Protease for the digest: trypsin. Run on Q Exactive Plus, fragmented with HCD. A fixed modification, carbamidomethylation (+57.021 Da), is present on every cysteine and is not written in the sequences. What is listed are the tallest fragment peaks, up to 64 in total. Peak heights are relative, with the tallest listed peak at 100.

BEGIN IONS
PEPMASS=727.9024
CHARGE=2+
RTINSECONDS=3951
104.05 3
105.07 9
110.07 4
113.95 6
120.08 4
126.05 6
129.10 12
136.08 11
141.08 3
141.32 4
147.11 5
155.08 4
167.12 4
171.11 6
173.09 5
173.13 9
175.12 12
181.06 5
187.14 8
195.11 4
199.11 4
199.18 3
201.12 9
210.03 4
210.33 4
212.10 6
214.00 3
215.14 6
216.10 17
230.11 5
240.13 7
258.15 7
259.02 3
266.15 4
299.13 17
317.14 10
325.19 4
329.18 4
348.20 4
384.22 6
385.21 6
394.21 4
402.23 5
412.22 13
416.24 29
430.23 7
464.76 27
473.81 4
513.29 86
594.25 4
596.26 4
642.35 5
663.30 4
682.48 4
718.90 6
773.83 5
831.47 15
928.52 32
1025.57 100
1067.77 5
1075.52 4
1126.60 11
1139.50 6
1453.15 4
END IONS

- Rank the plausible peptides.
  LSGATPPPPYVISR 0.99

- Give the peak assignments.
    175.12 y1+ +R
  831.47 y7+
  416.24 y7++
  928.52 y8+ +P
  464.76 y8++
  1025.57 y9+ +P
  513.29 y9++
  201.12 b2+ +LS
  258.15 b3+ +G
  329.18 b4+ +A
  430.23 b5+ +T
  240.13 b3-H2O+
  412.22 b5-H2O+
  173.13 a2+
  402.23 a5+
  718.90 prec-H2O++
  155.08 AT-H2O internal
  167.12 PP-CO internal
  171.11 TP-CO internal
  173.09 AT internal
  195.11 PP internal
  199.11 TP internal
  212.10 GAT-H2O internal
  216.10 SGA internal
  230.11 GAT internal
  317.14 SGAT internal
  136.08 immonium Y

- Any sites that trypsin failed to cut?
  The peptide contains none.

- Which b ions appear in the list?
  b2, b3, b4 and b5.

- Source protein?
  Uncharacterized protein (AXG93_1783s1210, A0A176VDJ6), residues 320 to 333.

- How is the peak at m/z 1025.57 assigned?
  Assignment for m/z 1025.57: y9+, i.e. the last 9 residues (PPPPYVISR), charge 1+.